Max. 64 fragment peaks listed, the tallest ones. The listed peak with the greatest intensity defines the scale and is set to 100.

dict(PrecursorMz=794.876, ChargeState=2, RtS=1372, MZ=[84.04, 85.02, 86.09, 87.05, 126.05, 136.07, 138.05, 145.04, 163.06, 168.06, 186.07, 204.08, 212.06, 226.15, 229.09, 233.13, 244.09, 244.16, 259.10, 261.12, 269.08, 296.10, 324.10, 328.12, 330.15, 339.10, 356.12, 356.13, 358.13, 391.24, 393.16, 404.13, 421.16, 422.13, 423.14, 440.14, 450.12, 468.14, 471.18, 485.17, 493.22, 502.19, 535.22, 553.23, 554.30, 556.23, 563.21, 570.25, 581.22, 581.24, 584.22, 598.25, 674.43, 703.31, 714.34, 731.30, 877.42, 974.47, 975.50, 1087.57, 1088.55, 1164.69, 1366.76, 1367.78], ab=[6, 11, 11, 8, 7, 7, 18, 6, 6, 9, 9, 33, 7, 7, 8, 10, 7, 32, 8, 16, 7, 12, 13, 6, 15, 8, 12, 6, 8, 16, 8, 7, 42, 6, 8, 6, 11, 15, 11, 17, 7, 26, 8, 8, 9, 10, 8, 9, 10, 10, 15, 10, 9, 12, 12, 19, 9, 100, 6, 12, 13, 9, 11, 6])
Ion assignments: y(2) +PK (244.16), y(3) +F (391.24), y(4) +Y (554.30), y(5) +C[Carbamidomethyl] (714.34), b(3) +SGN (259.10), b(5) +NE (502.19), b(4)-17 (356.12), b(5)-17 (485.17), b(6)-17 (598.25)
ID: SGNNELPYC[Carbamidomethyl]YFPK
Confidence: near certain
Mods: carbamidomethylation on C9; Calculated mass: 1587.7028 Da; Share of listed intensity explained: 18%; Bond coverage: 6 of 12; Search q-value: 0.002; Observed mass: 1587.737 Da; Order not fixed by the main ion series: S1-N3, N4-E5, L6-Y8, P12-K13

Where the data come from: Species sampled: Schistosoma haematobium. First in-depth proteomic characterisation of Schistosoma haematobium extracts that interact with the host: adult excretory/secretory products, adult tegument, egg excretory/secretory products and soluble egg antigens. Adult ES, tegument and egg ES were fractionated by OFFGEL electrophoresis into 24 fractions per replicate, while soluble egg antigen samples were digested in solution; numbers of replicates differ between extracts. Sample details: run type: fraction series; strain: Egyptian strain; extract: OFFGEL fraction, trypsin digest; fraction: 10. The peptides result from digestion with trypsin. For these measurements the instrument was TripleTOF 5600.